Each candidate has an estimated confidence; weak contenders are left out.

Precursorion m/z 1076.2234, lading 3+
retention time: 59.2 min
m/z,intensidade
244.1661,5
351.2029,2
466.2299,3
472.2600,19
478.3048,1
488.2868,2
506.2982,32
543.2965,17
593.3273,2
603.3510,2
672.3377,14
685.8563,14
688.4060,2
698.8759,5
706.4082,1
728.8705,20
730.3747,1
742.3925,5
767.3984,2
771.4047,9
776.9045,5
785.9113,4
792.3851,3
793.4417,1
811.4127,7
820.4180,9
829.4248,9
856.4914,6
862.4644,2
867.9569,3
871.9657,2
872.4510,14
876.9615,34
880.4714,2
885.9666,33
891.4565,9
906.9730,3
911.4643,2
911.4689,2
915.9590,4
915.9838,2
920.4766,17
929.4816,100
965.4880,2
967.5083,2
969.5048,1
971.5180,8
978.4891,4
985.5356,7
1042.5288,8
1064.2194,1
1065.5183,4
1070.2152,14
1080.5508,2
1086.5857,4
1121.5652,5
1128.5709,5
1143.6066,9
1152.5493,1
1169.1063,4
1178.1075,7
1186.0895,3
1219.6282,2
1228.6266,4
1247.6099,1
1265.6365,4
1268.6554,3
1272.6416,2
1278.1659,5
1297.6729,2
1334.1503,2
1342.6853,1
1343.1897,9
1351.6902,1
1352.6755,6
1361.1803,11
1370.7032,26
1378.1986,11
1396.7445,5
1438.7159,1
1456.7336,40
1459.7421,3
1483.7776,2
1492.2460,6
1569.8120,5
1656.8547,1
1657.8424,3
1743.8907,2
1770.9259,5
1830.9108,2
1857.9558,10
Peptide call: no confident match
Precursor neutral mass: 3225.648 Da

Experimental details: Sample source (organism): Arabidopsis thaliana. Sample conditions: extract: IgG bead affinity purification, in-gel tryptic digest. Digested with trypsin. Run on maXis.